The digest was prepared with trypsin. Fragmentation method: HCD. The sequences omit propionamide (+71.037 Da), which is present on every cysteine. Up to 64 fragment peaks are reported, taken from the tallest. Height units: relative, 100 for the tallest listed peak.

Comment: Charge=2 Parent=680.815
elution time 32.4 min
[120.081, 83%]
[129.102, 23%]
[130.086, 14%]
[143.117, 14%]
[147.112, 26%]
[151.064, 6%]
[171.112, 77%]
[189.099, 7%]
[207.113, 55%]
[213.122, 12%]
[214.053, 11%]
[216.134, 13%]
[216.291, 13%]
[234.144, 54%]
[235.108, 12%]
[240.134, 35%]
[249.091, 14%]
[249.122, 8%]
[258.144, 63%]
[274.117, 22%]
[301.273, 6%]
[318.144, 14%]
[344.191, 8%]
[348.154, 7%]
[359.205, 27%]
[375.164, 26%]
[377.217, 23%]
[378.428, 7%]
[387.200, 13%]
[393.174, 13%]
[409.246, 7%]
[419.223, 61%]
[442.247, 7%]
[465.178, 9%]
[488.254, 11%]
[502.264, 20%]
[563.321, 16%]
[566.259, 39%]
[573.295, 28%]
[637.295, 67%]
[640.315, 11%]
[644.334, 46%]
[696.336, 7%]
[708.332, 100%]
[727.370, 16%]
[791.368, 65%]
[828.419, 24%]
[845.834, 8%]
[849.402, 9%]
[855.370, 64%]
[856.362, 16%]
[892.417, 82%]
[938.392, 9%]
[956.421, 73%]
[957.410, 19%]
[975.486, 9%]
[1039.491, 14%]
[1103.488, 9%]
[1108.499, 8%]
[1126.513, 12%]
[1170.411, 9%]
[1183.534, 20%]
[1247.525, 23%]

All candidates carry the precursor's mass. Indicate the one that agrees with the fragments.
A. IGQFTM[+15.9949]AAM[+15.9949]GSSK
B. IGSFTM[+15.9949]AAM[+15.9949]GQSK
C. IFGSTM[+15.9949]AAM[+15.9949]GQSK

B (IGSFTM[+15.9949]AAM[+15.9949]GQSK).

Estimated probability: 0.99
Ion assignments: y1 147.112 | y2 234.144 | y4 419.223 | y5 566.259 | y6 637.295 | y7 708.332 | y8 855.370 | y9 956.421 | y10 1103.488 | y12 1247.525 | b2 171.112 | b3 258.144 | y1-H2O 129.102 | y1-NH3 130.086 | y2-H2O 216.134 | y3-H2O 344.191 | y5-CH4SO 502.264 | y6-CH4SO 573.295 | y7-CH4SO 644.334 | y8-CH4SO 791.368 | y9-CH4SO 892.417 | y10-CH4SO 1039.491 | y11-CH4SO 1126.513 | y12-CH4SO 1183.534 | b3-H2O 240.134 | b4-H2O 387.200 | b5-H2O 488.254 | a2 143.117 | SF-CO internal 207.113 | SF internal 235.108 | TM[+15.9949] internal 249.091 | FT internal 249.122 | GSFT internal 393.174 | immonium F 120.081